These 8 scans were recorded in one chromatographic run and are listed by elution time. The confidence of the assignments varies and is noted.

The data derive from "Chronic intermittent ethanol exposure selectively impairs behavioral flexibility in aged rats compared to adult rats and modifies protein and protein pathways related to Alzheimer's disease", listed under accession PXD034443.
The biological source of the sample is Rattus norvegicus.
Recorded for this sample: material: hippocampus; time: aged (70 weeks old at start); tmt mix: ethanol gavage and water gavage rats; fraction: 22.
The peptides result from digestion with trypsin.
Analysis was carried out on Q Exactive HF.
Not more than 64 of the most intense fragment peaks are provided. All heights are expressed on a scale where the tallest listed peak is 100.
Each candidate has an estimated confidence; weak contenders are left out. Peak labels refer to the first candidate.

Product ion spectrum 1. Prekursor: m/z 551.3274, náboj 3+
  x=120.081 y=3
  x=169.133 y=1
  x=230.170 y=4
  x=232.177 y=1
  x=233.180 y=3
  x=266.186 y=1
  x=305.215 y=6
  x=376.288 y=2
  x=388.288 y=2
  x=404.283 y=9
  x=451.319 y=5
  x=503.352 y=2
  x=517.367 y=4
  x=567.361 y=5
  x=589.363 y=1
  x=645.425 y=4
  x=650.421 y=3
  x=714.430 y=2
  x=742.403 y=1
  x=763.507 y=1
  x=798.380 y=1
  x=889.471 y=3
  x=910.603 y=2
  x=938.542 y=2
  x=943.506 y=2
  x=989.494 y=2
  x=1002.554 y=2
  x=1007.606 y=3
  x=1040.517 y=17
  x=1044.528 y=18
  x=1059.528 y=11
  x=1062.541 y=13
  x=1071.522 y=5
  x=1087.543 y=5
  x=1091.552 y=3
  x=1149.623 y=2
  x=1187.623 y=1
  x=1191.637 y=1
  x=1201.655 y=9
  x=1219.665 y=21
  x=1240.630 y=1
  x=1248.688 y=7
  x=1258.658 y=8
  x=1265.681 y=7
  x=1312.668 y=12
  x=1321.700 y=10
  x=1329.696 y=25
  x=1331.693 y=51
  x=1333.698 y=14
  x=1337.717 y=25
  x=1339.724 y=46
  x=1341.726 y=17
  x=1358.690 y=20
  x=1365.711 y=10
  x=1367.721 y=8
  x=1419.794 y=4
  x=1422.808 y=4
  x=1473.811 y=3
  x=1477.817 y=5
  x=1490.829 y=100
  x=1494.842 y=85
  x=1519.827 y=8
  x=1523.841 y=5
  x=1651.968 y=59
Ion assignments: {"451.319": "y1+", "742.403": "y4+", "889.471": "y5+", "1002.554": "y6+", "1149.623": "y7+", "1248.688": "y8+", "404.283": "b1+", "503.352": "b2+", "650.421": "b3+", "763.507": "b4+", "1201.655": "b8+", "376.288": "a1+", "1651.968": "parent+", "120.081": "Imm-F", "305.215": "tag ion"}
Putative IDs:
1. [TMTpro]-VVFIFGPDK[TMTpro] + a sodium ion in place of a proton (+21.982 Da) (site open), probability 40%
Observed mass: 1650.960 Da

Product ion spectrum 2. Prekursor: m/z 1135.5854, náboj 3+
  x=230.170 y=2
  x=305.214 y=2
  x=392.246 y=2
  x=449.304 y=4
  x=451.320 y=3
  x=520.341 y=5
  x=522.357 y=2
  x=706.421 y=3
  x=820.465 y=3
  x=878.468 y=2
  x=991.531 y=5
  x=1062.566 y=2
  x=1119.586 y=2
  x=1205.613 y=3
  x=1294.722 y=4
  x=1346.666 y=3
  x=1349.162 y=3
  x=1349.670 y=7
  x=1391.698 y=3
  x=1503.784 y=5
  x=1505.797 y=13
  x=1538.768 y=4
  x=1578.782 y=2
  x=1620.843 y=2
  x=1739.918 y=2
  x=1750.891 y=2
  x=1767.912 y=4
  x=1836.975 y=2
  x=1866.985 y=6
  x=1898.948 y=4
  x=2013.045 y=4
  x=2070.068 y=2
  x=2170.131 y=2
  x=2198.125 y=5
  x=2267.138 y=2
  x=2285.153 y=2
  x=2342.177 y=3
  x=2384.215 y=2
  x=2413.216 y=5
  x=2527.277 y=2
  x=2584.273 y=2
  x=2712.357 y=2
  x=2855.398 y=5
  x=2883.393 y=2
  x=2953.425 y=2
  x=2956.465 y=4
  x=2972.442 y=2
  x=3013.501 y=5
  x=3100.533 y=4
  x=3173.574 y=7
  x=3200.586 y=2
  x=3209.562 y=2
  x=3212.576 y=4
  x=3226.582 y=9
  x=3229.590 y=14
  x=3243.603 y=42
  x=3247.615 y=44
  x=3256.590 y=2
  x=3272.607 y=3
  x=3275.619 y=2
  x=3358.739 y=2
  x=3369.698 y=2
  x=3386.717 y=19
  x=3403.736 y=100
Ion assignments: nothing assigned
Putative IDs: unidentified
Observed mass: 3403.734 Da

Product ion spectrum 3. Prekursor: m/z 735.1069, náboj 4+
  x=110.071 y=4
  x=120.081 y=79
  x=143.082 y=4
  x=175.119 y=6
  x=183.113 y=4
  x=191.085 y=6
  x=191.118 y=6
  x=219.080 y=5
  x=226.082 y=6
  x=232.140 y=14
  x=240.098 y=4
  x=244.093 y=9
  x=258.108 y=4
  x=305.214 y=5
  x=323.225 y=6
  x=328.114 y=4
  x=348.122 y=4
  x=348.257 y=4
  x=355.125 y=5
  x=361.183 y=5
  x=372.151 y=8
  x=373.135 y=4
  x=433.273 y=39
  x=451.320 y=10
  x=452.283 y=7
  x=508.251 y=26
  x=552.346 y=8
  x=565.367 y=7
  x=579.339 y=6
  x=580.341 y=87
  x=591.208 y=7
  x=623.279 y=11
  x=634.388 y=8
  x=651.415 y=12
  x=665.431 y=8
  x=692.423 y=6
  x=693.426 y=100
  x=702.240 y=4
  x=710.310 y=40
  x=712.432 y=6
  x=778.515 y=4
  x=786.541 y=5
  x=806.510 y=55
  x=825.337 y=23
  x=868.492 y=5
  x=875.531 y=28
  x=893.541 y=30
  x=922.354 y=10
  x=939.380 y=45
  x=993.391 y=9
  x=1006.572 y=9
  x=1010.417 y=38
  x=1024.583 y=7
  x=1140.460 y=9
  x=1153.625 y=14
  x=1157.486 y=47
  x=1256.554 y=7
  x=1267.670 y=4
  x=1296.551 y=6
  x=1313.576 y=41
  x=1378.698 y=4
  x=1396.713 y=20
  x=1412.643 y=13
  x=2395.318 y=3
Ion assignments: {"175.119": "y1+", "232.140": "y2+", "361.183": "y3+", "508.251": "y4+", "623.279": "y5+", "710.310": "y6+", "825.337": "y7+", "939.380": "y8+", "1010.417": "y9+", "1157.486": "y10+", "1256.554": "y11+", "1313.576": "y12+", "1412.643": "y13+", "433.273": "b1+", "580.341": "b2+", "693.426": "b3+", "806.510": "b4+", "893.541": "b5+", "1024.583": "b6+", "1153.625": "b7+", "1267.670": "b8+", "1396.713": "b9+", "922.354": "y8-NH3+", "993.391": "y9-NH3+", "1140.460": "y10-NH3+", "1296.551": "y12-NH3+", "875.531": "b5-H2O+", "1006.572": "b6-H2O+", "1378.698": "b9-H2O+", "552.346": "a2+", "665.431": "a3+", "778.515": "a4+", "191.085": "internal SM-CO", "219.080": "internal SM", "226.082": "internal EN-H2O", "240.098": "internal EQ-H2O", "244.093": "internal EN", "258.108": "internal EQ", "348.122": "internal SME", "355.125": "internal ENE-H2O", "372.151": "internal NEQ", "373.135": "internal ENE", "120.081": "Imm-F", "305.214": "tag ion"}
Putative IDs:
1. [TMTpro]-QFLISMENEQVGVFANDSDFEGR picked at isotope +1, probability 99%
Modifications: a TMTpro tag on the N-terminus
Chemical formula: C122[13C]7H195N31[15N]2O43S
Source protein: A-kinase anchor protein 5 (Akap5, P24587)
Observed mass: 2936.398 Da (M+1 peak)

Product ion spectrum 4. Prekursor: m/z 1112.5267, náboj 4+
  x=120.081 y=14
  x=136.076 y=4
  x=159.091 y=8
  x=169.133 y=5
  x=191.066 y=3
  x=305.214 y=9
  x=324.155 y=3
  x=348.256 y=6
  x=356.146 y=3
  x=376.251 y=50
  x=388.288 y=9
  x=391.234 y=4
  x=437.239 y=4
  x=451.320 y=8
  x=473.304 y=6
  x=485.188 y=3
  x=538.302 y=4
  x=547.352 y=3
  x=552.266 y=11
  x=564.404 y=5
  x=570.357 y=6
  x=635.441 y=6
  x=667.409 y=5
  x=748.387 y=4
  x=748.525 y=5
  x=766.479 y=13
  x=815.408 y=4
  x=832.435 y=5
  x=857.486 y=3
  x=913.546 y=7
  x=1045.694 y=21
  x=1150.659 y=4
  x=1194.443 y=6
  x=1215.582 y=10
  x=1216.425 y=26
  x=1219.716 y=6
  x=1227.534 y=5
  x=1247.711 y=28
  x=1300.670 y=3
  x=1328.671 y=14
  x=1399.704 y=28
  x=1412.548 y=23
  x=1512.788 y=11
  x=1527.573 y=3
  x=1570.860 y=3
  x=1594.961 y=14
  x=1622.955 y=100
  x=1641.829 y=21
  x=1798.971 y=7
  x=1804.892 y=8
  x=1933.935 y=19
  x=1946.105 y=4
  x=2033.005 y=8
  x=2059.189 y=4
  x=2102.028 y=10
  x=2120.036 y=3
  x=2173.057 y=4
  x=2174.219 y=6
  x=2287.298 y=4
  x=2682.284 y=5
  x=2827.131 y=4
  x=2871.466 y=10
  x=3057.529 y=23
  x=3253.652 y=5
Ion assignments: nothing assigned
Putative IDs: not identified
Observed mass: 4446.078 Da

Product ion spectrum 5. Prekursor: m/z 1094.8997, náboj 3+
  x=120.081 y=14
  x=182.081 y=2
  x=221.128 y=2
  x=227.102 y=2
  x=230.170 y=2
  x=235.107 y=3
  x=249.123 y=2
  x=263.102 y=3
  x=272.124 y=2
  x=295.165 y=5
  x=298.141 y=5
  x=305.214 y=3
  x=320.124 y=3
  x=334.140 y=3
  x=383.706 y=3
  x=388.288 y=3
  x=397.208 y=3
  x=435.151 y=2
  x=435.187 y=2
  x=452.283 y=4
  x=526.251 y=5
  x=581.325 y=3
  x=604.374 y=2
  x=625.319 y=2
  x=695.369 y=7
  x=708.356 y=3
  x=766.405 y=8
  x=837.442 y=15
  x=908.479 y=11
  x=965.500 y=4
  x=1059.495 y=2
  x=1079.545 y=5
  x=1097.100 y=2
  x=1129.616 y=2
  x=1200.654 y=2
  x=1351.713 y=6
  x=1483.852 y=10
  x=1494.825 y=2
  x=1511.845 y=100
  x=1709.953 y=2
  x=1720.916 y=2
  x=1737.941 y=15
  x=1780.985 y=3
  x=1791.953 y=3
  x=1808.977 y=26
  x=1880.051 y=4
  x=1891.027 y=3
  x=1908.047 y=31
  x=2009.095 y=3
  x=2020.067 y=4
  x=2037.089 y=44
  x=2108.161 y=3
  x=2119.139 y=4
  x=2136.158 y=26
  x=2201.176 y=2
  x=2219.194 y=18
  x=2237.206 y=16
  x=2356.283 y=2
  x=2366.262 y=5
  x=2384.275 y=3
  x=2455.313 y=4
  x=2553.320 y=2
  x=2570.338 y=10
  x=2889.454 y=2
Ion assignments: {"182.081": "y1+", "295.165": "y2+", "452.283": "b1+", "581.325": "b2+", "695.369": "b3+", "766.405": "b4+", "837.442": "b5+", "908.479": "b6+", "965.500": "b7+", "1079.545": "b8+", "1511.845": "b9+", "1737.941": "b11+", "1808.977": "b12+", "1908.047": "b13+", "2037.089": "b14+", "2136.158": "b15+", "2237.206": "b16+", "2384.275": "b17+", "2455.313": "b18+", "2570.338": "b19+", "2889.454": "b22+", "1494.825": "b9-NH3+", "1720.916": "b11-NH3+", "1791.953": "b12-NH3+", "1891.027": "b13-NH3+", "2020.067": "b14-NH3+", "2119.139": "b15-NH3+", "2219.194": "b16-H2O+", "2366.262": "b17-H2O+", "2553.320": "b19-NH3+", "1483.852": "a9+", "1709.953": "a11+", "1780.985": "a12+", "1880.051": "a13+", "2009.095": "a14+", "2108.161": "a15+", "2356.283": "a17+", "221.128": "internal TF-CO", "227.102": "internal PE", "235.107": "internal DF-CO", "249.123": "internal TF", "263.102": "internal DF", "272.124": "internal DGV", "298.141": "internal PEA", "320.124": "internal FDG", "334.140": "internal FAD", "397.208": "internal PEAV", "435.151": "internal DFDG", "435.187": "internal TFAD", "526.251": "internal PEAVE", "604.374": "internal GNK[TMTpro]", "625.319": "internal PEAVEV", "120.081": "Imm-F", "305.214": "tag ion"}
Putative IDs:
1. [TMTpro]-FENAAAGNK[TMTpro]PEAVEVTFADFDGVLY, probability 99%
Modifications: a TMTpro tag on the N-terminus and a TMTpro tag on K9
Chemical formula: C138[13C]14H226N30[15N]4O46
Error: +0.9 ppm
Observed mass: 3281.677 Da
Cleavage: one end was not made by the enzyme

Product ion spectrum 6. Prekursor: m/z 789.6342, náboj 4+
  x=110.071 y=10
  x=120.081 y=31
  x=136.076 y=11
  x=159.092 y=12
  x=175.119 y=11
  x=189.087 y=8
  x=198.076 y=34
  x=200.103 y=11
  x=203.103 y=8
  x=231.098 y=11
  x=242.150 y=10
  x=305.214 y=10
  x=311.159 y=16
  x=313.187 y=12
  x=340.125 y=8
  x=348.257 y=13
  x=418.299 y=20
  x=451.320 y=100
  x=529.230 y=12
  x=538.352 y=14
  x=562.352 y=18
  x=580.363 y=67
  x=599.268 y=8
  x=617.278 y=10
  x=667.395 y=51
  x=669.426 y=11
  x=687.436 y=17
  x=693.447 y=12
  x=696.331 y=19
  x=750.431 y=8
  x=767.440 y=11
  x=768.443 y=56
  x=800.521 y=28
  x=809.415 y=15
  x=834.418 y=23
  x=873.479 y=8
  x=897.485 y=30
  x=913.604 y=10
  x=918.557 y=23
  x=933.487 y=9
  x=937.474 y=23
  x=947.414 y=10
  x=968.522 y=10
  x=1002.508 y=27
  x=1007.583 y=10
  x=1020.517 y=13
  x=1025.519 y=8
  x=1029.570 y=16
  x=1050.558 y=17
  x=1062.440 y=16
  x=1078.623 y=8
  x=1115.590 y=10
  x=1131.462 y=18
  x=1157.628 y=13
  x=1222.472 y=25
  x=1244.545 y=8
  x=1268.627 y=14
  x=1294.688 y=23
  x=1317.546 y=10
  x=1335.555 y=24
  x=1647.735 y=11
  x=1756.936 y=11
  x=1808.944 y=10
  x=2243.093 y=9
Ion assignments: {"451.320": "y1+", "580.363": "y2+", "667.395": "y3+", "768.443": "y4+", "897.485": "y5+", "968.522": "y6+", "231.098": "b2+", "617.278": "b6+", "947.414": "b9+", "1062.440": "b10+", "1222.472": "b11+", "1335.555": "b12+", "1647.735": "b15+", "562.352": "y2-H2O+", "750.431": "y4-H2O+", "599.268": "b6-H2O+", "1317.546": "b12-H2O+", "203.103": "a2+", "189.087": "internal TS", "200.103": "internal QA", "242.150": "internal LQ", "313.187": "internal LQA", "305.214": "tag ion"}
Putative IDs:
1. TEGSLEGC[Carbamidomethyl]LDC[Carbamidomethyl]LLQALAQNNAETSEK[TMTpro], probability 99%
Modifications: carbamidomethylation on C8, carbamidomethylation on C11 and a TMTpro tag on K26
Chemical formula: C123[13C]7H216N34[15N]2O50S2
Error: -0.2 ppm
Source protein: Rap1 GTPase-GDP dissociation stimulator 1 (Rap1gds1, A0A0G2K1D2)
Observed mass: 3154.508 Da

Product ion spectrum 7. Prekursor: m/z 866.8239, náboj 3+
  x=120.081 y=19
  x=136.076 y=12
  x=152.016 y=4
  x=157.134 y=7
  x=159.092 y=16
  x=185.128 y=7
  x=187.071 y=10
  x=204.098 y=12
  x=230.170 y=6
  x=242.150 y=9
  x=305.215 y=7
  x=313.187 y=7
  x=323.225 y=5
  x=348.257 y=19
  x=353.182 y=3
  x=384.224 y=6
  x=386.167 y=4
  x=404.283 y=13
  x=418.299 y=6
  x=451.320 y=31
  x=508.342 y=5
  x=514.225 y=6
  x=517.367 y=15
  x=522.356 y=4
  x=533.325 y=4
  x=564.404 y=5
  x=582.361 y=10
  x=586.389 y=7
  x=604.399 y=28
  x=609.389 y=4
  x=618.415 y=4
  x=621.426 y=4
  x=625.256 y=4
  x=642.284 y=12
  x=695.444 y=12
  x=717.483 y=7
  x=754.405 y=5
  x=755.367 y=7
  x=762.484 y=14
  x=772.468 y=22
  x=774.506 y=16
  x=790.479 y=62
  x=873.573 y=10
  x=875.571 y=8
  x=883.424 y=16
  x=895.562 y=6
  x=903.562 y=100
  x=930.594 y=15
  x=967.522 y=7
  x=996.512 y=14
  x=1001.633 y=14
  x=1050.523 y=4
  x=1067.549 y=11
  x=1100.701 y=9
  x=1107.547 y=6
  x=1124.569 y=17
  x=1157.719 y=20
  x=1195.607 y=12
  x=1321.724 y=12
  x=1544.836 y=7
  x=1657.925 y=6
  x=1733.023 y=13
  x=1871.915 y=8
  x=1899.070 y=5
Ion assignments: {"204.098": "y2+", "404.283": "b1+", "517.367": "b2+", "604.399": "b3+", "790.479": "b4+", "903.562": "b5+", "1544.836": "b11+", "1657.925": "b12+", "1899.070": "b14+", "187.071": "y2-NH3+", "586.389": "b3-H2O+", "772.468": "b4-H2O+", "762.484": "a4+", "875.571": "a5+", "242.150": "internal LAG", "313.187": "internal QLA", "386.167": "internal PSNS", "514.225": "internal PSNSQ", "642.284": "internal PSNSQQ", "159.092": "Imm-W", "305.215": "tag ion"}
Putative IDs:
1. [TMTpro]-VLSWIPSNSQQLQLAGALAIAN, probability 90%
Modifications: a TMTpro tag on the N-terminus
Chemical formula: C111[13C]7H193N29[15N]2O34
Error: -0.1 ppm
Source protein: Rap1 GTPase-GDP dissociation stimulator 1 (Rap1gds1, A0A0G2K1D2)
Observed mass: 2597.450 Da
Cleavage: one end was not made by the enzyme

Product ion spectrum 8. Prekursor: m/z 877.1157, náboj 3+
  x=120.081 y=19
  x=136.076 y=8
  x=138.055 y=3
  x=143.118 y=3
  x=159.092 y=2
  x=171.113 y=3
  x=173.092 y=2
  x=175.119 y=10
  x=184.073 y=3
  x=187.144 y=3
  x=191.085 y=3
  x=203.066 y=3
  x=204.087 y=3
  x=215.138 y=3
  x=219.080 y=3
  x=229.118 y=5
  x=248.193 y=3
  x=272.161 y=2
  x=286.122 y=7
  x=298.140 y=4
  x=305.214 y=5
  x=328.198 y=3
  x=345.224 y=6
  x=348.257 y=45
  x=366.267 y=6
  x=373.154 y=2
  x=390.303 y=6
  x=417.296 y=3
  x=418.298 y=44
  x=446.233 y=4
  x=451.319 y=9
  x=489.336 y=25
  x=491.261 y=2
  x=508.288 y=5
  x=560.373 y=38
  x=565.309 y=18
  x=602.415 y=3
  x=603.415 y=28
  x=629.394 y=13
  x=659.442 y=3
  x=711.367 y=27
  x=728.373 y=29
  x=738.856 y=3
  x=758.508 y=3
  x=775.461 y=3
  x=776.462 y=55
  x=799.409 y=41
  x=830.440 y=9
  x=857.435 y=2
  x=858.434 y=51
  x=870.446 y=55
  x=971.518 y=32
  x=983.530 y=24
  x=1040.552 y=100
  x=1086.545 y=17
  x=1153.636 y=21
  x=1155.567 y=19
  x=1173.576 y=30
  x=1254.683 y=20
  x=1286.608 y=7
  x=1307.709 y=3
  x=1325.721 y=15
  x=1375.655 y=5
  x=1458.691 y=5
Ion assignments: {"175.119": "y1+", "345.224": "y3+", "508.288": "y4+", "565.309": "y5+", "728.373": "y6+", "799.409": "y7+", "870.446": "y8+", "983.530": "y9+", "1040.552": "y10+", "1153.636": "y11+", "1254.683": "y12+", "1325.721": "y13+", "418.298": "b1+", "489.336": "b2+", "560.373": "b3+", "711.367": "b4+", "858.434": "b5+", "971.518": "b6+", "1086.545": "b7+", "1173.576": "b8+", "1375.655": "b10+", "328.198": "y3-NH3+", "491.261": "y4-NH3+", "1307.709": "y13-H2O+", "1155.567": "b8-H2O+", "1286.608": "b9-H2O+", "1458.691": "b11-H2O+", "390.303": "a1+", "830.440": "a5+", "143.118": "internal LG-CO", "171.113": "internal LG", "173.092": "internal AT", "187.144": "internal TL-CO", "191.085": "internal SM-CO", "203.066": "internal DS", "215.138": "internal TL", "219.080": "internal SM", "229.118": "internal LD", "272.161": "internal TLG", "120.081": "Imm-F", "136.076": "Imm-Y", "305.214": "tag ion"}
Putative IDs:
1. [TMTpro]-LAAC[Trioxidation]FLDSMATLGLAAYGYGIR, probability 90%
Modifications: a TMTpro tag on the N-terminus and trioxidation on C4
Chemical formula: C111[13C]7H186N26[15N]2O35S2
Error: +0.0 ppm
Observed mass: 2628.325 Da